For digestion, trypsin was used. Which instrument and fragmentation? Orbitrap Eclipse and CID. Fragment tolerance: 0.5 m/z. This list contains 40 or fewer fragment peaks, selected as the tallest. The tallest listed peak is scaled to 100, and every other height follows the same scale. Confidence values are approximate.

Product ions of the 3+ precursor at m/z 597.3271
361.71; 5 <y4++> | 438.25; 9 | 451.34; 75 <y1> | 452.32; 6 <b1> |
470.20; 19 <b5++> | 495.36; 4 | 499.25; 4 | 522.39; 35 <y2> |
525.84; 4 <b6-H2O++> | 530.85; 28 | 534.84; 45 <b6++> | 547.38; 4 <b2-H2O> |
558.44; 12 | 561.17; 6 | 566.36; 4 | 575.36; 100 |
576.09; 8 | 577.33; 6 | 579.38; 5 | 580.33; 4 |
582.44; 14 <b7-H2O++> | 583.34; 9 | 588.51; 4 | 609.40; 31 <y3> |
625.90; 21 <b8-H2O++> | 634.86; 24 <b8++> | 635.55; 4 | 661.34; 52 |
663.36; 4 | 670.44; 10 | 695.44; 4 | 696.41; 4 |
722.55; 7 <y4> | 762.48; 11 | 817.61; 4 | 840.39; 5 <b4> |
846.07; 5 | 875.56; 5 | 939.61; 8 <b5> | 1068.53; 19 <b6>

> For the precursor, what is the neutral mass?
1788.959 Da, from (m/z − 1.00728) × 3.

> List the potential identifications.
{"[TMTpro]-M[Oxidation]IC[Carbamidomethyl]DVEISAK[TMTpro]": "99%"}

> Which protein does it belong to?
DNA polymerase alpha catalytic subunit (POLA1, P09884), residues 689 to 698.

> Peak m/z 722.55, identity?
m/z 722.55 = y4; the last 4 residues (ISAK), charge 1+.

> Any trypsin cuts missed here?
None.